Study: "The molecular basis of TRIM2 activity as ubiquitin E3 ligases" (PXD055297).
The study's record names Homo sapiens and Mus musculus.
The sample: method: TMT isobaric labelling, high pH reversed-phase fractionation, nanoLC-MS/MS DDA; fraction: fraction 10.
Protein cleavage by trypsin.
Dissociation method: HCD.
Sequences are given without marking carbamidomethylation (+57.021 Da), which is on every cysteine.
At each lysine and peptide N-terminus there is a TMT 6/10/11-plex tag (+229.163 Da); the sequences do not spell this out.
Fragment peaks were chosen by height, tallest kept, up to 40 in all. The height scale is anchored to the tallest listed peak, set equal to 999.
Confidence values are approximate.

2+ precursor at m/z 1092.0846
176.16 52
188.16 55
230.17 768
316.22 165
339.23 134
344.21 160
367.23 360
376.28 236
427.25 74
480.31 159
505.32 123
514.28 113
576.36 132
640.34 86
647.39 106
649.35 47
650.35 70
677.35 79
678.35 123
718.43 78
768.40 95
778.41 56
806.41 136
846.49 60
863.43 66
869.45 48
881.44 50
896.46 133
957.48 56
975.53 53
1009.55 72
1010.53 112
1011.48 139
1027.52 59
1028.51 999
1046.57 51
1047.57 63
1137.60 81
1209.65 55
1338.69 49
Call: HLCQQLQAEQAAAEK (99%)
Theoretical neutral mass: 2182.1570 Da
Mass error: -1.1 ppm
Bond coverage: 14 of 14
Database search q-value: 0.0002
Marked peaks: 230.17 -> cleaved tag, 339.23 -> a1, 367.23 -> b1, 376.28 -> y1, 480.31 -> b2, 505.32 -> y2, 576.36 -> y3, 640.34 -> b3, 647.39 -> y4, 718.43 -> y5, 768.40 -> b4, 846.49 -> y6, 896.46 -> b5, 975.53 -> y7, 1009.55 -> b6, 1046.57 -> y8, 1047.57 -> y8 M+1, 1137.60 -> b7